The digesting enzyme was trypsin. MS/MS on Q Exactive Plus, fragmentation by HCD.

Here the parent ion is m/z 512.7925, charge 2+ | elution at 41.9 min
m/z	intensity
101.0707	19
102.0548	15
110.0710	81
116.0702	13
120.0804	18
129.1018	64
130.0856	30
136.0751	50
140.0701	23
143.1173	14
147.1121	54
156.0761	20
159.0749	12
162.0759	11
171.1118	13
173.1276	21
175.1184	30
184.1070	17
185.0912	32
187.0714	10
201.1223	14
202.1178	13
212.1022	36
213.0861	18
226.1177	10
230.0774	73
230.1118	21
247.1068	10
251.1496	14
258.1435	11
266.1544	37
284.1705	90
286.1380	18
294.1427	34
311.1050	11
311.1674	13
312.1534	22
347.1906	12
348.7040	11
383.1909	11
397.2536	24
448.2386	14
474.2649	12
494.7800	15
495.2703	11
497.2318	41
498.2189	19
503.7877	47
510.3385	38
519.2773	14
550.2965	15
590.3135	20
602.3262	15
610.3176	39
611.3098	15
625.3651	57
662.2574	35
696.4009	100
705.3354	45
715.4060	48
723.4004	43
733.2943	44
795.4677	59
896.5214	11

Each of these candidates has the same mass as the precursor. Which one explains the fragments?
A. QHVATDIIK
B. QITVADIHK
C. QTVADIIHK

Option C.

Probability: 99%
Assigned peaks: a(1) = 101.0707; Imm-H = 110.0710; y(1)-H2O = 129.1018; y(1)-NH3 = 130.0856; int. VA-CO = 143.1173; y(1) = 147.1121; int. AD-CO = 159.0749; int. VA = 171.1118; int. TV-CO = 173.1276; int. AD = 187.0714; int. TV = 201.1223; a(2) = 202.1178; b(2)-H2O = 212.1022; b(2)-NH3 = 213.0861; b(2) = 230.1118; int. IH = 251.1496; y(2) = 284.1705; int. VAD = 286.1380; b(3)-H2O = 311.1674; b(3)-NH3 = 312.1534; y(6)++ = 348.7040; b(4)-NH3 = 383.1909; y(3) = 397.2536; b(5)-H2O = 497.2318; b(5)-NH3 = 498.2189; p-H2O++ = 503.7877; y(4) = 510.3385; b(6)-H2O = 610.3176; y(5) = 625.3651; y(6) = 696.4009; b(7)-H2O = 723.4004; y(7) = 795.4677; y(8) = 896.5214